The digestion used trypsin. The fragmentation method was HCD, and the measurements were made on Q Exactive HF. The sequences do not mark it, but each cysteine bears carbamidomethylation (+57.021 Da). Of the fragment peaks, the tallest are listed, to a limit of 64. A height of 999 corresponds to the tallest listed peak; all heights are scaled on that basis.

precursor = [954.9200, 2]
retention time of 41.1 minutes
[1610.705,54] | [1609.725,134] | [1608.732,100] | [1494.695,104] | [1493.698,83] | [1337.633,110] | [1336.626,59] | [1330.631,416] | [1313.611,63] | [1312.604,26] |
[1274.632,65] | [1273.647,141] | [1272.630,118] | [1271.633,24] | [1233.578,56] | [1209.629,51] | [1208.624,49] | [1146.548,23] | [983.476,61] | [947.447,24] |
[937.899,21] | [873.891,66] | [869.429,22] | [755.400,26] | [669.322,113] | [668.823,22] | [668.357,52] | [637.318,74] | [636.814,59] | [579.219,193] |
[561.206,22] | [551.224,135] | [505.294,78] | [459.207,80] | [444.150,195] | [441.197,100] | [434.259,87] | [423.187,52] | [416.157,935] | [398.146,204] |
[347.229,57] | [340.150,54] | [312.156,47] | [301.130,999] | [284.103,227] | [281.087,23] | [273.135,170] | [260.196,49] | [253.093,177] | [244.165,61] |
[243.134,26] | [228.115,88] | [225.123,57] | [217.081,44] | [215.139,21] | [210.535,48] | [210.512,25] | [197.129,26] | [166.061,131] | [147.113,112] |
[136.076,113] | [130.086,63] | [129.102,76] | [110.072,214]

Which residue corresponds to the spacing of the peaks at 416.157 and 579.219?
Gap: 163.062 | Match: tyrosine (Y) | Residue mass: 163.063

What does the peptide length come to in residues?
Residues: 16.

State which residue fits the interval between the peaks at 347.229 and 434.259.
The interval measures 87.030 and matches serine (S), residue mass 87.032.

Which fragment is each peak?
- y1 +K, 147.11
- y2 +L, 260.20
- y3 +S, 347.23
- y4 +S, 434.26
- y5 +A, 505.29
- y6 +Y, 668.36
- y7 +S, 755.40
- y8 +N, 869.43
- y9 +N, 983.48
- y10 +Y, 1146.55
- y11 +S, 1233.58
- y12 +P, 1330.63
- y13 +Y, 1493.70
- y14 +D, 1608.73
- b2 +YH, 301.13
- b3 +D, 416.16
- b4 +Y, 579.22
- y1-H2O, 129.10
- y1-NH3, 130.09
- y12-H2O, 1312.60
- y12-NH3, 1313.61
- b3-H2O, 398.15
- b4-H2O, 561.21
- a2, 273.14
- a4, 551.22
- HD internal, 253.09
- immonium H, 110.07
- immonium Y, 136.08
- y13 iso1, 1494.70
- y14 iso1, 1609.73

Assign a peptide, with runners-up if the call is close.
YHDYPSYNNSYASSLK
Probability: 0.99

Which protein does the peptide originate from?
Stage II sporulation protein P (spoIIP, Q182F7), residues 188 to 203.